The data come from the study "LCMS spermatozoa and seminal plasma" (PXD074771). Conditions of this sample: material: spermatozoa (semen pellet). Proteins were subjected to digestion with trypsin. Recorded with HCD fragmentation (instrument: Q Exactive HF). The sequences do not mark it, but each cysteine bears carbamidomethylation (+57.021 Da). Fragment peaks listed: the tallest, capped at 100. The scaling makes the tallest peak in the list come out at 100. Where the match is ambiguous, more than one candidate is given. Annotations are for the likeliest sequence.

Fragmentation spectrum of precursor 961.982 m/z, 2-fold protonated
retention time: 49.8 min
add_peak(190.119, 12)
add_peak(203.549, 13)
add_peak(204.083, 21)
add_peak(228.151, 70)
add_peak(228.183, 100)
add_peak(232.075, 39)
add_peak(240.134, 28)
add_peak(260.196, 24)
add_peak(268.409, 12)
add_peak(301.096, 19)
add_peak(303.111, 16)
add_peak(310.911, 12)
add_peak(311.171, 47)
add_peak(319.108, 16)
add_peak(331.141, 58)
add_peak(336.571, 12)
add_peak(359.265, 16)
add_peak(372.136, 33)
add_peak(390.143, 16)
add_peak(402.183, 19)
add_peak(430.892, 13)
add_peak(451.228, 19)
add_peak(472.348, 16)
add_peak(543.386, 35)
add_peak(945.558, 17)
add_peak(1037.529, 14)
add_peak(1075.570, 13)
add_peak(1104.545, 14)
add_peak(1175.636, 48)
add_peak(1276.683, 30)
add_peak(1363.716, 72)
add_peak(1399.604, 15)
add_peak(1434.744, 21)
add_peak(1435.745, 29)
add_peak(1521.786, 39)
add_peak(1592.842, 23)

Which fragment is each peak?
204.08 [AC-CO internal], 232.08 [AC internal], 260.20 [y2], 301.10 [CAS-H2O internal], 303.11 [ACA internal], 319.11 [CAS internal], 331.14 [b3], 359.27 [y3], 390.14 [ACAS internal], 402.18 [b4], 472.35 [y4], 543.39 [y5], 945.56 [y8], 1175.64 [y10], 1276.68 [y11], 1363.72 [y12], 1434.74 [y13], 1435.75 [y13 13C], 1521.79 [y14], 1592.84 [y15]

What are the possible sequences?
VACASASTTEECIALVLK, confident